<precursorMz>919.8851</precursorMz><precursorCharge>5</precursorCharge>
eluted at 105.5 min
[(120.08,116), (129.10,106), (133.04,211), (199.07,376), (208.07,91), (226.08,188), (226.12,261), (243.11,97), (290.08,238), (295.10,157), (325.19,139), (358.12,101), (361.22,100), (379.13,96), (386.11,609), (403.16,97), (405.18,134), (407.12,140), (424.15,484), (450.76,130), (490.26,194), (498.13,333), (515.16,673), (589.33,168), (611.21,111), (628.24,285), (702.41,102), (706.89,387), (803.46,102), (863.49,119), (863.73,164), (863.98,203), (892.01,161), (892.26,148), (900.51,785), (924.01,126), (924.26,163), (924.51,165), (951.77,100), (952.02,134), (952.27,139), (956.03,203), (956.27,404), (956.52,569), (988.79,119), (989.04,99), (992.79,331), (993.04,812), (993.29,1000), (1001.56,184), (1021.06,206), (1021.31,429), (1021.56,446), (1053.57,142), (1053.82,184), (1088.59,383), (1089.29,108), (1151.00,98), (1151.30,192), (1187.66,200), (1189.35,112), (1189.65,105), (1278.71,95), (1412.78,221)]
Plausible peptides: {"[-17.0265]-QNC[+57.0215]ELFEQLGEYKFQNALLVRYTKKVPQVSTPTLVEVSR": "90%"}
Mods: cyclisation to pyroglutamate on the N-terminus and carbamidomethylation on C3
Chemical formula: C207H328N54O62S
Calculated mass: 4594.3894 Da
Share of listed intensity explained: 40%
From protein: Albumin (ALB, P02768)
Species: Homo sapiens
Measured neutral mass: 4594.389 Da
Annotated peaks: {"120.08": "immonium F", "133.04": "immonium C(cam)", "208.07": "b2-H2O", "226.08": "b2", "325.19": "VPQ internal", "358.12": "a3", "361.22": "y3", "386.11": "b3", "403.16": "C[+57.0215]EL internal", "405.18": "FEQ internal", "450.76": "y8(2+)", "490.26": "y4", "498.13": "b4-NH3", "515.16": "b4", "589.33": "y5", "611.21": "b5-NH3", "628.24": "b5", "702.41": "y6", "706.89": "y13(2+)", "803.46": "y7", "900.51": "y8", "1001.56": "y9", "1088.59": "y10", "1187.66": "y11", "1412.78": "y13"}

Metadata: Sample from Homo sapiens. Sample details: material: cerebrospinal fluid; method: label-free nanoLC-MS/MS, Q Exactive DDA Top12. Precursor fragmentation: HCD.